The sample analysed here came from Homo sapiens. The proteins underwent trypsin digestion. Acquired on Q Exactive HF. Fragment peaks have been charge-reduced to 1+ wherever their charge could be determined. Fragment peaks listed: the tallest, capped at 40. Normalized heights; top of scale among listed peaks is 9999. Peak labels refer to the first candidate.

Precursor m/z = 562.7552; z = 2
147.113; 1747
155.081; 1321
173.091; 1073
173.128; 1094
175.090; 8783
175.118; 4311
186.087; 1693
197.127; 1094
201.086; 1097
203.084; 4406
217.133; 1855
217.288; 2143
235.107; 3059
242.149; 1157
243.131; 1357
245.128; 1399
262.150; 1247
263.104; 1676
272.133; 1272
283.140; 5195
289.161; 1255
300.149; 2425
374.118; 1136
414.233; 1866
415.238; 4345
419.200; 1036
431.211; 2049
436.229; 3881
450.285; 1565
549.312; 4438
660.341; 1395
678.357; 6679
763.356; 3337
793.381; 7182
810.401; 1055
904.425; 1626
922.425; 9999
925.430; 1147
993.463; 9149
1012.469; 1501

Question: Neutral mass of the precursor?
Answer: It comes to 1123.496 Da, via (m/z − 1.00728) × 2.

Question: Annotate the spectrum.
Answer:
- y1 +R, 175.118
- y2 +N, 289.161
- y3 +F, 436.229
- y4 +L, 549.312
- y5 +E, 678.357
- y6 +D, 793.381
- y7 +E, 922.425
- y8 +A, 993.463
- b2 +MA, 203.084
- y2-NH3, 272.133
- y3-NH3, 419.200
- y5-H2O, 660.341
- a2, 175.090
- int(AE-CO), 173.091
- int(AE), 201.086
- int(EL), 243.131
- int(EDE), 374.118

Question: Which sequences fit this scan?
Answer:
1. MAEDELFNR | almost certain, 99%